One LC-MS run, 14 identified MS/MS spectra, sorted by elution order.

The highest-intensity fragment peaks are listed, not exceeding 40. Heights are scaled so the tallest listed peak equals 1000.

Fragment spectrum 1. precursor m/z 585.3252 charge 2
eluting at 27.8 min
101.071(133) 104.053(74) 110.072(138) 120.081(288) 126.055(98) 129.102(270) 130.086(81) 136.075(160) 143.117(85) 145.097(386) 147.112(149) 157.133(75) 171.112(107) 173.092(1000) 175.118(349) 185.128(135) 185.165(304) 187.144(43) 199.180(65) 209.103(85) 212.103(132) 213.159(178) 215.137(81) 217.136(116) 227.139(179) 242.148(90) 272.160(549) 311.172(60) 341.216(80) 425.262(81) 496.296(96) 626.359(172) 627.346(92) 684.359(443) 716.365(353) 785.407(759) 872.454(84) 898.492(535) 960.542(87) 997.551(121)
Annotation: 175.12 = y1 +R, 425.26 = y3 +LH, 496.30 = y4 +A, 684.36 = y6 +GM, 785.41 = y7 +T, 898.49 = y8 +L, 997.55 = y9 +V, 173.09 = b2 +TA, 272.16 = b3 +V, 145.10 = a2, 143.12 = internal AV-CO, 157.13 = internal AL-CO, 171.11 = internal AV, 185.13 = internal AL, 185.17 = internal VL-CO, 187.14 = internal LT-CO, 213.16 = internal VL, 215.14 = internal LT, 104.05 = imm. M, 110.07 = imm. H
Matches: {"TAVLTGMALHR": "high"}

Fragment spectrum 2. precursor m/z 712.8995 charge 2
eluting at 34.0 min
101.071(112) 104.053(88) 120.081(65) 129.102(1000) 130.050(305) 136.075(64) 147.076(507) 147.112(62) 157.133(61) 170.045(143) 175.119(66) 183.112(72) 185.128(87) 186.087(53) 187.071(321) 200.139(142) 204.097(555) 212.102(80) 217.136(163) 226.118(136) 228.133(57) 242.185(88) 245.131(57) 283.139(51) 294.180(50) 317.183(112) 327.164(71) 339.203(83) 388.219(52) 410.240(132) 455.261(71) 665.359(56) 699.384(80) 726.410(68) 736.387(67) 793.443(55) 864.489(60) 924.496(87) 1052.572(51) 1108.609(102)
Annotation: 147.08 = y1 +Q, 204.10 = y2 +G, 317.18 = y3 +L, 388.22 = y4 +A, 726.41 = y7 +PQL, 1052.57 = y11, 245.13 = b2 +ML, 699.38 = b7, 924.50 = b9 +PQ, 1108.61 = b11 +LA, 130.05 = y1-NH3, 186.09 = y2-H2O, 187.07 = y2-NH3, 217.14 = a2, 157.13 = internal LA-CO, 185.13 = internal LA, 226.12 = internal PQ, 242.19 = internal LK, 327.16 = internal PGTA, 339.20 = internal PQL, 410.24 = internal APQL, 101.07 = imm. Q, 104.05 = imm. M
Matches: {"MLKPGTAPQLALGQ": "high"}

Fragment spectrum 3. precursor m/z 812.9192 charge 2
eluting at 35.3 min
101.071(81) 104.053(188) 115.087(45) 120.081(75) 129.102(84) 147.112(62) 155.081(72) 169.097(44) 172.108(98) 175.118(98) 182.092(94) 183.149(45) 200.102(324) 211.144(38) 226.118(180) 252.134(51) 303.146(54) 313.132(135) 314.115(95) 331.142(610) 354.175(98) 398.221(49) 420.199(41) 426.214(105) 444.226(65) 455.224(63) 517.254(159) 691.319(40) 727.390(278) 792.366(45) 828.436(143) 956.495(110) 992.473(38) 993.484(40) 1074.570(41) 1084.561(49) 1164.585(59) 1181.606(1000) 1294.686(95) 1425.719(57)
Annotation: 175.12 = y1 +R, 420.20 = y3 +NM, 517.25 = y4 +P, 727.39 = y6 +PL, 828.44 = y7 +T, 956.50 = y8 +Q, 1084.56 = y9 +Q, 1181.61 = y10 +P, 1294.69 = y11 +L, 1425.72 = y12 +M, 200.10 = b2 +QA, 331.14 = b3 +M, 444.23 = b4 +L, 1164.59 = y10-NH3, 182.09 = b2-H2O, 313.13 = b3-H2O, 314.12 = b3-NH3, 426.21 = b4-H2O, 101.07 = a1, 172.11 = a2, 303.15 = a3, 183.15 = internal LP-CO, 211.14 = internal LP, 226.12 = internal PQ, 354.18 = internal PQQ, 455.22 = internal PQQT, 104.05 = imm. M
Matches: {"QAMLPQQTPLPNMR": "high"}

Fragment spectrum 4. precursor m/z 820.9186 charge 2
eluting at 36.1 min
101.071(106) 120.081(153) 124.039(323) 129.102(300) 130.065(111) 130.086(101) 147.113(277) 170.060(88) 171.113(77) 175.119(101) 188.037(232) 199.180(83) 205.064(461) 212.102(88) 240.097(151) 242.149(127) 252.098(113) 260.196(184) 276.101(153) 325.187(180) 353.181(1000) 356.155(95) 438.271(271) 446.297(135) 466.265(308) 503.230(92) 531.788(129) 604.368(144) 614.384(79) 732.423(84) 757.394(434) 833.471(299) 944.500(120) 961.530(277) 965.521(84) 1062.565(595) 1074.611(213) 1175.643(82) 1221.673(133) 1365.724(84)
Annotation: 147.11 = y1 +K, 260.20 = y2 +L, 446.30 = y4 +SV, 604.37 = y6 +SA, 732.42 = y7 +Q, 833.47 = y8 +T, 961.53 = y9 +Q, 1074.61 = y10 +L, 1221.67 = y11 +F, 1365.72 = y13 +GS, 205.06 = b2 +GM[+15.9949], 276.10 = b3 +A, 129.10 = y1-H2O, 130.09 = y1-NH3, 944.50 = y9-NH3, 212.10 = b3-CH4SO, 356.16 = b5-CH4SO, 101.07 = imm. Q, 120.08 = imm. F
Matches: {"GM[+15.9949]AGSFLQTQSASVLK": "high"}

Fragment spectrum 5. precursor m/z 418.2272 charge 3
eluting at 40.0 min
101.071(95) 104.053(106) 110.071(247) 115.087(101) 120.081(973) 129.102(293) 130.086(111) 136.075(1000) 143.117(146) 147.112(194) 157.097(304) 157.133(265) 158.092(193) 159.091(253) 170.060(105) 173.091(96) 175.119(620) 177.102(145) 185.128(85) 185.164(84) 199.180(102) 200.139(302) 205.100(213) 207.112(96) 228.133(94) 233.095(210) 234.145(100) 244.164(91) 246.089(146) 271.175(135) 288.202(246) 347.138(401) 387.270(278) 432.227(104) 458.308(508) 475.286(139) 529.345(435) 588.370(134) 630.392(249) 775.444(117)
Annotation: 175.12 = y1 +R, 288.20 = y2 +L, 387.27 = y3 +V, 458.31 = y4 +A, 529.35 = y5 +A, 630.39 = y6 +T, 233.10 = b2 +TM, 347.14 = b3 +N, 158.09 = y1-NH3, 271.18 = y2-NH3, 775.44 = y7-H2O, 205.10 = a2, 173.09 = internal TA, 200.14 = internal NI-CO, 228.13 = internal NI, 246.09 = internal MN, 104.05 = imm. M, 136.08 = imm. Y
Matches: {"TMNIYTAAVLR": "high"}

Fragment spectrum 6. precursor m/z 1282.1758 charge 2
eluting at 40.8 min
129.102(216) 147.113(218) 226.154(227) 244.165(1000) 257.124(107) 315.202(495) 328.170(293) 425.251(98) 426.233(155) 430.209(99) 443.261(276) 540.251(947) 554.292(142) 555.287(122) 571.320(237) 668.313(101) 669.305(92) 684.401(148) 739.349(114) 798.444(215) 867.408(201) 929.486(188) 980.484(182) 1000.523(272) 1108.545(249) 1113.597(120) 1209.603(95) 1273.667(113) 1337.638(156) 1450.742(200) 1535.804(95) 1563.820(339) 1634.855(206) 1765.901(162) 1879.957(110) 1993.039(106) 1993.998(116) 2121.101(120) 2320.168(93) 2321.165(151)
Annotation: 147.11 = y1 +K, 244.17 = y2 +P, 315.20 = y3 +A, 443.26 = y4 +Q, 571.32 = y5 +Q, 684.40 = y6 +L, 798.44 = y7 +N, 929.49 = y8 +M, 1000.52 = y9 +A, 1113.60 = y10 +L, 328.17 = b3 +GNR, 540.25 = b5 +PD, 668.31 = b6 +Q, 739.35 = b7 +A, 867.41 = b8 +Q, 980.48 = b9 +L, 1108.55 = b10 +Q, 1209.60 = b11 +T, 1337.64 = b12 +Q, 1450.74 = b13 +L, 1563.82 = b14 +L, 1634.86 = b15 +A, 1765.90 = b16 +M, 1879.96 = b17 +N, 1993.04 = b18 +L, 2121.10 = b19 +Q, 2320.17 = b21 +QA, 129.10 = y1-H2O, 226.15 = y2-H2O, 425.25 = y4-H2O, 426.23 = y4-NH3, 554.29 = y5-NH3, 1273.67 = parent-NH3 2+, 257.12 = internal QQ, 430.21 = internal LAMN, 2321.17 = b21 isotope
Matches: {"GNRPDQAQLQTQLLAMNLQQAPK": "high"}

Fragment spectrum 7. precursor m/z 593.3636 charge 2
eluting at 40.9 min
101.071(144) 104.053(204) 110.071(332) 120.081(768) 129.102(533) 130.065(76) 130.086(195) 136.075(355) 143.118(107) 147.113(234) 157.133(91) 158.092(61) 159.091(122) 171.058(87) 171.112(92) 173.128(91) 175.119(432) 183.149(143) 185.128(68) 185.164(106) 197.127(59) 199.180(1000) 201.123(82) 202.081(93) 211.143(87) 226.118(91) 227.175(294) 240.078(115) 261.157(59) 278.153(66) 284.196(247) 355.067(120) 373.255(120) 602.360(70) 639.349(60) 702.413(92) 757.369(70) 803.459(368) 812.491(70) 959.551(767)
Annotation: 175.12 = y1 +R, 373.26 = y3 +VV, 702.41 = y6 +TLD, 803.46 = y7 +T, 959.55 = y9 +GV, 227.18 = b2 +II, 284.20 = b3 +G, 158.09 = y1-NH3, 199.18 = a2, 143.12 = internal IG-CO, 171.11 = internal IG, 173.13 = internal VT-CO, 201.12 = internal VT
Matches: {"IIGVTTLDVVR": "high"}

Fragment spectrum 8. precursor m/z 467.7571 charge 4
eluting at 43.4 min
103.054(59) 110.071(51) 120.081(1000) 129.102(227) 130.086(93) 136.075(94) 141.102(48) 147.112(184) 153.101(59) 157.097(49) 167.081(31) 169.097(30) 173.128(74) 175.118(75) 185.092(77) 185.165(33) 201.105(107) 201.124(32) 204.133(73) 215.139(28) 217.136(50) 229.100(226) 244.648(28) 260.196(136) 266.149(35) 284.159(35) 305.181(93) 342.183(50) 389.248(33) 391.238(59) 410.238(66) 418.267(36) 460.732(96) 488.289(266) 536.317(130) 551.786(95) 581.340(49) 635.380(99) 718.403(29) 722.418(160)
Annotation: 147.11 = y1 +K, 260.20 = y2 +I, 391.24 = y3 +M, 488.29 = y4 +P, 244.65 = y4 2+, 581.34 = b5, 718.40 = b6 +H, 460.73 = b8 2+ +SD, 129.10 = y1-H2O, 130.09 = y1-NH3, 551.79 = b10-H2O 2+, 185.17 = a2, 173.13 = internal LS-CO, 201.11 = internal PM-CO, 201.12 = internal LS, 229.10 = internal PM, 342.18 = internal PMI, 110.07 = imm. H, 120.08 = imm. F
Matches: {"LVRPDHSDLSLFPMIK": "fairly high"}

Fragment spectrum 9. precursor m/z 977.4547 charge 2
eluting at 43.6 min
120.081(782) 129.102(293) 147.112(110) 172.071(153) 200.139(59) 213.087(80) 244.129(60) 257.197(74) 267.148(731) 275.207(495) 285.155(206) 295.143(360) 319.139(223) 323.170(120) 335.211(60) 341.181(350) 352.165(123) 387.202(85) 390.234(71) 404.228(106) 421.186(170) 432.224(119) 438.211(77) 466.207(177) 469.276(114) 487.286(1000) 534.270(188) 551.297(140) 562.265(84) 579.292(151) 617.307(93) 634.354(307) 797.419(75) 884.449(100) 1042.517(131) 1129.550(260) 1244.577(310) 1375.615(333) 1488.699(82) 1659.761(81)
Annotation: 147.11 = y1 +K, 275.21 = y2 +K, 390.23 = y3 +D, 487.29 = y4 +P, 634.35 = y5 +F, 797.42 = y6 +Y, 884.45 = y7 +S, 1042.52 = y9 +GT, 1129.55 = y10 +S, 1244.58 = y11 +D, 1375.62 = y12 +M, 1488.70 = y13 +L, 1659.76 = y15 +GN, 295.14 = b2 +FF, 352.17 = b3 +G, 466.21 = b4 +N, 579.29 = b5 +L, 129.10 = y1-H2O, 257.20 = y2-H2O, 469.28 = y4-H2O, 562.27 = b5-NH3, 267.15 = a2, 438.21 = a4, 551.30 = a5, 172.07 = internal GN, 213.09 = internal PD, 244.13 = internal DK, 285.16 = internal GNL, 319.14 = internal FGN, 341.18 = internal PDK, 432.22 = internal FGNL, 120.08 = imm. F
Matches: {"FFGNLMDSGTSYFPDKK": "high"}

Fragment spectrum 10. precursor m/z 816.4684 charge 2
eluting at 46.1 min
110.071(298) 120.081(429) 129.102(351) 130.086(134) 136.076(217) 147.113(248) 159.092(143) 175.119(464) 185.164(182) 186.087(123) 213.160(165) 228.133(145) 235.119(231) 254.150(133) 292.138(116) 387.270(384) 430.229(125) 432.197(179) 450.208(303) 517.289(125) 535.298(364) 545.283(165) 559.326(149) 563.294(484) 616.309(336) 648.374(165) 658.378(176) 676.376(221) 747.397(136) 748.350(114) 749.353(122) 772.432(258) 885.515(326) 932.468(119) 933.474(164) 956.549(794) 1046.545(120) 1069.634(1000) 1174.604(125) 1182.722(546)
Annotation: 175.12 = y1 +R, 387.27 = y3 +LV, 559.33 = y5 +GD, 772.43 = y7 +NV, 885.52 = y8 +L, 956.55 = y9 +A, 1069.63 = y10 +L, 1182.72 = y11 +L, 450.21 = b5, 563.29 = b6 +L, 676.38 = b7 +L, 432.20 = b5-H2O, 545.28 = b6-H2O, 535.30 = a6, 185.16 = internal LV-CO, 213.16 = internal LV, 228.13 = internal LN, 235.12 = internal PH, 292.14 = internal GPH, 110.07 = imm. H
Matches: {"GTGPHLLALNVGDLVR": "high"}

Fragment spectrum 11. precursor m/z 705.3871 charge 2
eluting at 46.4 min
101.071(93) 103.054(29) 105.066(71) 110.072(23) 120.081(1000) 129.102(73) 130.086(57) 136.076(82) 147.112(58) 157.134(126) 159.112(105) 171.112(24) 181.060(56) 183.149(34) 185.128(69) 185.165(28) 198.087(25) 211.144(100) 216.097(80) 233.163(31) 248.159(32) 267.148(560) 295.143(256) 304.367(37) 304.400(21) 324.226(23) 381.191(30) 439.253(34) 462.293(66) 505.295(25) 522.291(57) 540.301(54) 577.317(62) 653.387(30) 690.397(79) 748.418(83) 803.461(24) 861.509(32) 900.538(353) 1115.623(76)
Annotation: 147.11 = y1 +K, 248.16 = y2 +T, 462.29 = y4 +TL, 577.32 = y5 +D, 690.40 = y6 +I, 900.54 = y8 +PI, 1115.62 = y10 +SQ, 295.14 = b2 +FF, 129.10 = y1-H2O, 130.09 = y1-NH3, 267.15 = a2, 183.15 = internal PI-CO, 198.09 = internal SQ-H2O, 211.14 = internal PI, 216.10 = internal SQ, 324.23 = internal PII, 439.25 = internal PIID, 540.30 = internal PIIDT, 653.39 = internal PIIDTL, 101.07 = imm. Q, 120.08 = imm. F
Matches: {"FFSQPIIDTLTK": "high"}

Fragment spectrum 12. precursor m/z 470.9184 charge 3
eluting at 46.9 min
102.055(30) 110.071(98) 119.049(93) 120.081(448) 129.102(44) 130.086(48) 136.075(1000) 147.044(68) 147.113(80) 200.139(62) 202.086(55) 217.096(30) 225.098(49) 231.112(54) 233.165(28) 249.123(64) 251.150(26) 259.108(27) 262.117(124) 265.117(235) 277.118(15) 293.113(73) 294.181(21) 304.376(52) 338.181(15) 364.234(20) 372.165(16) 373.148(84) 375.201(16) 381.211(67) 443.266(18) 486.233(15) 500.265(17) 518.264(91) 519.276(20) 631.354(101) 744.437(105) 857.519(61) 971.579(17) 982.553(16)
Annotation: 147.11 = y1 +K, 294.18 = y2 +F, 381.21 = y3 +S, 518.26 = y4 +H, 631.35 = y5 +L, 744.44 = y6 +L, 857.52 = y7 +L, 971.58 = y8 +N, 293.11 = b2 +YE, 129.10 = y1-H2O, 130.09 = y1-NH3, 500.27 = y4-H2O, 265.12 = a2, 225.10 = internal HS, 249.12 = internal EF-CO, 251.15 = internal LH, 259.11 = internal EF-H2O, 262.12 = internal FN, 277.12 = internal EF, 338.18 = internal LHS, 364.23 = internal LLH, 372.17 = internal HSF, 375.20 = internal FNL, 102.06 = imm. E, 110.07 = imm. H, 120.08 = imm. F, 136.08 = imm. Y
Matches: {"YEFNLLLHSFK": "high"}

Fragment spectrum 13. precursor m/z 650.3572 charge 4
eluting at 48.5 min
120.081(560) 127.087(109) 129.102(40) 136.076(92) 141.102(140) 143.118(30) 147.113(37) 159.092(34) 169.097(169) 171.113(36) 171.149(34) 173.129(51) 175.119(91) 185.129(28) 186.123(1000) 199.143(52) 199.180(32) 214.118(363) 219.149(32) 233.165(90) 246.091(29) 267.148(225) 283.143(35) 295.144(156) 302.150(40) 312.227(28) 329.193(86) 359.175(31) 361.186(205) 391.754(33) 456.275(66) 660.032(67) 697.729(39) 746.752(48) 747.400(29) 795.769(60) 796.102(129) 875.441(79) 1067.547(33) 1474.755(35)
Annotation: 175.12 = y1 +R, 329.19 = y3 +PG, 391.75 = y7 2+, 456.28 = y8 2+ +E, 660.03 = y18 3+, 697.73 = y19 3+ +I, 746.75 = y20 3+ +F, 795.77 = y21 3+ +F, 214.12 = b2 +NV, 361.19 = b3 +F, 186.12 = a2, 143.12 = internal IG-CO, 171.11 = internal IG, 185.13 = internal AL, 267.15 = internal FF-CO, 295.14 = internal FF, 120.08 = imm. F, 796.10 = y21 3+ isotope
Matches: {"NVFFIGATNRPELLDEALLRPGR": "fairly high"}

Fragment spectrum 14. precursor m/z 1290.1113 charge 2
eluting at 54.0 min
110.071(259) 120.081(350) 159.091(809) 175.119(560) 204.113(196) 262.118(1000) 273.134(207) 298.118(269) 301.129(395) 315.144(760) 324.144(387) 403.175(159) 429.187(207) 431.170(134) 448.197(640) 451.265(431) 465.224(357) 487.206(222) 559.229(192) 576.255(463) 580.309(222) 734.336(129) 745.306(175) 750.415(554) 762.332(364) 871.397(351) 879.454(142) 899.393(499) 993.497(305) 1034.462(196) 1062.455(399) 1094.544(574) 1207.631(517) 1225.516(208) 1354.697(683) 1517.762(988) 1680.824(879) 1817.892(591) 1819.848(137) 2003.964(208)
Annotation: 175.12 = y1 +R, 451.27 = y3 +YL, 580.31 = y4 +E, 750.42 = y6 +GI, 879.45 = y7 +E, 993.50 = y8 +N, 1094.54 = y9 +T, 1207.63 = y10 +L, 1354.70 = y11 +F, 1517.76 = y12 +Y, 1680.82 = y13 +Y, 1817.89 = y14 +H, 2003.96 = y15 +W, 262.12 = b2 +FN, 448.20 = b3 +W, 576.26 = b4 +Q, 762.33 = b5 +W, 899.39 = b6 +H, 1062.46 = b7 +Y, 1225.52 = b8 +Y, 431.17 = b3-NH3, 559.23 = b4-NH3, 745.31 = b5-NH3, 734.34 = b10-H2O 2+, 871.40 = a6, 1034.46 = a7, 273.13 = internal NW-CO, 301.13 = internal NW, 315.14 = internal WQ, 324.14 = internal WH, 429.19 = internal NWQ, 487.21 = internal WHY, 110.07 = imm. H, 120.08 = imm. F, 159.09 = imm. W
Matches: {"FNWQWHYYFLTNEGIEYLR": "high"}

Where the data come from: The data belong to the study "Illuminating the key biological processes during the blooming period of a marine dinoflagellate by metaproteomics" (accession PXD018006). Sample origin: Prorocentrum donghaiense. Sample details: material: cells (field phytoplankton); setting: coastal sea, dinoflagellate bloom area; extract: tryptic peptides, high-pH reversed-phase fraction. Proteolytic enzyme: trypsin. Recorded with HCD fragmentation (instrument: Q Exactive HF).